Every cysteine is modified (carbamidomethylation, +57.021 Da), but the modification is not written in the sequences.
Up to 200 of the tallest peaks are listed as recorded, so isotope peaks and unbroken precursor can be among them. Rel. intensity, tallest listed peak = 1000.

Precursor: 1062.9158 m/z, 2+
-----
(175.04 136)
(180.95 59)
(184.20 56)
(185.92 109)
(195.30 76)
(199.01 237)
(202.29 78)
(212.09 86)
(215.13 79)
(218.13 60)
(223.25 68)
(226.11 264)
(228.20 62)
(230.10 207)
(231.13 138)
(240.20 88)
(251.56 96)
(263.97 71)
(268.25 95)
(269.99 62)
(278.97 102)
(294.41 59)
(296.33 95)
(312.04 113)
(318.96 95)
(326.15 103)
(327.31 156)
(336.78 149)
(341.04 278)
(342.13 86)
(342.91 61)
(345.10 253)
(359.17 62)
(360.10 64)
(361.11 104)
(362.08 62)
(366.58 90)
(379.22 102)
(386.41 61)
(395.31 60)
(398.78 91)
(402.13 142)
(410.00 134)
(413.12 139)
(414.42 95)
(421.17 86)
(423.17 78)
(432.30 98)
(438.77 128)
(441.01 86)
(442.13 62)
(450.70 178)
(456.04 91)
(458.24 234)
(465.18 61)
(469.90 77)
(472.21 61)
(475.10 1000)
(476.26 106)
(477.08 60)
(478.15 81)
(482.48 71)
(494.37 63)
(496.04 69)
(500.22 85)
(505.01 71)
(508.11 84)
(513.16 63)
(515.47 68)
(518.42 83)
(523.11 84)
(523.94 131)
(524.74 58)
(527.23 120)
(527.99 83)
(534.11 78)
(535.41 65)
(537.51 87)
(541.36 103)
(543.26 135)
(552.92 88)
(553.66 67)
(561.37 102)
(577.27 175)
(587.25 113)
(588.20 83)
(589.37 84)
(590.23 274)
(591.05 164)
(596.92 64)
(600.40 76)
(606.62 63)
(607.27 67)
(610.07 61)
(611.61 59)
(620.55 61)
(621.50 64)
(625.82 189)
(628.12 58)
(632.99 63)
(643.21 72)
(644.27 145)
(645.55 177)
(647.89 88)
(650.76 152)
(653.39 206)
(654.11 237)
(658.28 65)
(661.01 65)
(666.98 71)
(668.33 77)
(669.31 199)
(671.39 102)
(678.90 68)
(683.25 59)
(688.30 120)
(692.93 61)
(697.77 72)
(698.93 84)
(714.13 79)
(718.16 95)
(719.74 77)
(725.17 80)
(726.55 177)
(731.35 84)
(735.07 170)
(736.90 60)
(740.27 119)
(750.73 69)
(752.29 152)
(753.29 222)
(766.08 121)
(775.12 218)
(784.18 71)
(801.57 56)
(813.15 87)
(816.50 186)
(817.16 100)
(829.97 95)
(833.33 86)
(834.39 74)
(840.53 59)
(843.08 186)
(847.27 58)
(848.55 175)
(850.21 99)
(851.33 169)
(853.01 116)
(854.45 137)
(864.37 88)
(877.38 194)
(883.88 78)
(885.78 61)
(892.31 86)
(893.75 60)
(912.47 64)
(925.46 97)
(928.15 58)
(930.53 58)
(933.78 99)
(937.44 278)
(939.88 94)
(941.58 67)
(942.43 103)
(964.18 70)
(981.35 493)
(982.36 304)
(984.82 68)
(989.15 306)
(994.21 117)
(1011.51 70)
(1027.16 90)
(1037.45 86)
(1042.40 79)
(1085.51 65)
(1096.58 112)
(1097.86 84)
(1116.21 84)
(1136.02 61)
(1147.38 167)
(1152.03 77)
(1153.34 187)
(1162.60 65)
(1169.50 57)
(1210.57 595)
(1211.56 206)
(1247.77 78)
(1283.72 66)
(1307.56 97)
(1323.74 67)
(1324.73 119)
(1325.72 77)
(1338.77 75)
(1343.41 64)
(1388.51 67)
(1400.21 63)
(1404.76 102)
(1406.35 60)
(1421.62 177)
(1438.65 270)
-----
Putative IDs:
#1 ENDDNVNNGGDNNYDNGER - 99%
PTMs: none
Theoretical neutral mass: 2123.8013 Da
Mass error: +7.4 ppm
Intensity explained: 22%
Bond coverage: 11 of 18
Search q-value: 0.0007
Protein's organism: Saccharomyces cerevisiae
Measured neutral mass: 2123.817 Da
Residues whose order the peaks leave open: E1-D3, D4-V6, G17-E18
Peak assignments: y4 = 475.10 | y11 = 1210.57 | y8 = 981.35 | y8 13C = 982.36 | b3-H2O = 341.04 | y5 = 590.23 | y13 = 1438.65 | b2-H2O = 226.11 | y6 = 753.29 | y11 13C = 1211.56 | b6-H2O = 669.31 | y10 = 1153.34 | y1 = 175.04 | y9 = 1096.58 | y4 13C = 476.26 | y3 = 361.11 | b4-H2O = 456.04 | b7-NH3 = 784.18 | b3 = 359.17

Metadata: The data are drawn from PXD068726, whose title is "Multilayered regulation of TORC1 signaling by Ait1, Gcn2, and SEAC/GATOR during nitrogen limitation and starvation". Taxonomy: Saccharomyces cerevisiae. The proteins were cleaved with trypsin. Recorded on Orbitrap Fusion Lumos. Expect fragment mass errors of up to 0.5 m/z.